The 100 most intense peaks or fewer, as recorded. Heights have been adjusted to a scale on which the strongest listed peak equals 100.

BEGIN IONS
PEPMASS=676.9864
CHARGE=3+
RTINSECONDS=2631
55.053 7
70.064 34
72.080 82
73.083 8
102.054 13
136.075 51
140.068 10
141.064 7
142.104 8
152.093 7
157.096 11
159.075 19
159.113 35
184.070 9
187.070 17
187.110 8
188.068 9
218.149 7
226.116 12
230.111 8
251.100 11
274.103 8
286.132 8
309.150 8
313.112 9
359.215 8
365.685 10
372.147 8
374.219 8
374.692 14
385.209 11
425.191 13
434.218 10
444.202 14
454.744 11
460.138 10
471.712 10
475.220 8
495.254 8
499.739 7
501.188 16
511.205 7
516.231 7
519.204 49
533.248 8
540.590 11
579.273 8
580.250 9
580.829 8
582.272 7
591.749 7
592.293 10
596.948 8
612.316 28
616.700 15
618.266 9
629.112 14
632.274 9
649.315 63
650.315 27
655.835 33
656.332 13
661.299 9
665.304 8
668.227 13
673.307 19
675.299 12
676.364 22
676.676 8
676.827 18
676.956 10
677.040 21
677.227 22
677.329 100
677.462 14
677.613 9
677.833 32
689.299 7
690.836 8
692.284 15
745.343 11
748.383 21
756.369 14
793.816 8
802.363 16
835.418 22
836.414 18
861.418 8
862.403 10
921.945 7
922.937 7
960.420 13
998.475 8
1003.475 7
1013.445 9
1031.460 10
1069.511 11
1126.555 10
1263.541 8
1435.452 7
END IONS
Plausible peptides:
- GESGSTPSVTGAYSVGSATDAK, probability 0.99
Modified residues: none; Theoretical neutral mass: 2027.9284 Da; Explained intensity: 44%; Backbone bonds with an ion: 13 of 21; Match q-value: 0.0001; Measured neutral mass: 2027.937 Da
Peak annotations:
mz,ion
70.064,P immonium
72.080,V immonium
73.083,V immonium M+1
102.054,E immonium
136.075,Y immonium
157.096,internal-VG
159.075,a2
187.070,b2
218.149,y2
230.111,internal-TGA
251.100,internal-YS
274.103,b3
313.112,b4-H2O
365.685,y8-H2O(2+)
374.692,y8(2+)
385.209,internal-TPSV
434.218,y4
499.739,y10(2+)
501.188,b6-H2O
519.204,b6
592.293,y6
632.274,y7-NH3
649.315,y7
650.315,y7 M+1
748.383,y8
802.363,b9
835.418,y9
836.414,y9 M+1
921.945,y20(2+)
960.420,b11
998.475,y10
1013.445,b12-H2O
1031.460,b12
1069.511,y11
1126.555,y12
1263.541,b14-H2O

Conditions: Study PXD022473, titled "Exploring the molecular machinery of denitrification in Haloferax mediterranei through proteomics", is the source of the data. In terms of species, the sample is from Haloferax mediterranei ATCC 33500. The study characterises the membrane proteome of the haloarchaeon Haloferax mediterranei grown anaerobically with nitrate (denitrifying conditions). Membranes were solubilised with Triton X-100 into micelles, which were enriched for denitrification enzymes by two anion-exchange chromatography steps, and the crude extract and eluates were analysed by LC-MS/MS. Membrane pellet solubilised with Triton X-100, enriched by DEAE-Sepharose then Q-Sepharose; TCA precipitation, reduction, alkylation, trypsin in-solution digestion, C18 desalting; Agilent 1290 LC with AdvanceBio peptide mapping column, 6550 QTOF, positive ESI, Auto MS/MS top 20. The protease here was trypsin. The fragments were produced by CID.